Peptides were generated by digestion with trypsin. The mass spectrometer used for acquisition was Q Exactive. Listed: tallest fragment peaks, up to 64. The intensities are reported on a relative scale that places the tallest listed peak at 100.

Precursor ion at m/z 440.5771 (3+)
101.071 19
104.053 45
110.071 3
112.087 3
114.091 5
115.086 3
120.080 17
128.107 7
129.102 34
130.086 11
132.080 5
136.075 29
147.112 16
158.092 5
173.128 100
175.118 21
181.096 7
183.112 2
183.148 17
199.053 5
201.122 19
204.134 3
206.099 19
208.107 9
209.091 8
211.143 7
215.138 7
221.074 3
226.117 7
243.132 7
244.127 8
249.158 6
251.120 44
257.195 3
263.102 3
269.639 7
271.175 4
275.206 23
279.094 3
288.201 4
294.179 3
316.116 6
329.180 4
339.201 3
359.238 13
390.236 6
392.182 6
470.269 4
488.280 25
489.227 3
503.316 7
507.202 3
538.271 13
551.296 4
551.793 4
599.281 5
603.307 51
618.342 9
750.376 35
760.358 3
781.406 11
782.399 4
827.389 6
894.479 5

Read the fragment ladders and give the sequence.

The 3+ precursor at m/z 440.5771 corresponds to a neutral mass of 1318.709 Da.

Take water plus a proton (19.018) as the start and read the y series from the C-terminus:
y1 147.112: +128.094 = K
y2 275.206: +128.094 = K
y3 390.236: +115.030 = D
y4 503.316: +113.080 = L/I
y5 618.342: +115.026 = D
y6 781.406: +163.064 = Y
Step from the final y ion to the whole peptide (MH+): 538.31 = an unresolved gap

b ladder, starting at 1.007 for a proton, read from the N-terminus:
b2 201.122: +200.115 = a gap that fits L/I + S, or T + V (order open)
b3 329.180: +128.058 = Q

Across the two ladders, b 329.180 to the complement of y 781.406: 210.14 = a gap that fits L/I + P (order open)

From these steps alone: [gap 200.115]Q[gap 210.14]YDLDKK. L = Leu or Ile.

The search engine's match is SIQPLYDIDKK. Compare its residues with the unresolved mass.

200.115: SI, 200.116 by calculation
210.14: PL, 210.137 by calculation
Total: 1318.713 Da calculated, 1318.709 Da from the precursor.

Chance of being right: 99%
Peak annotations:
101.071	immonium Q
129.102	y1-H2O
130.086	y1-NH3
136.075	immonium Y
147.112	y1
173.128	a2
183.112	b2-H2O
201.122	b2
257.195	y2-H2O
275.206	y2
329.180	b3
339.201	internal IQP
390.236	y3
392.182	internal LYD
503.316	y4
507.202	internal YDID
551.296	y9-H2O^2+
551.793	y9-NH3^2+
618.342	y5
781.406	y6
Another precursor seems to contribute: MFDEALR, 2+, precursor 441.21. Ions: y1 175.118, y2 288.201, y3 359.238, y4 488.280, y5 603.307, y6 750.376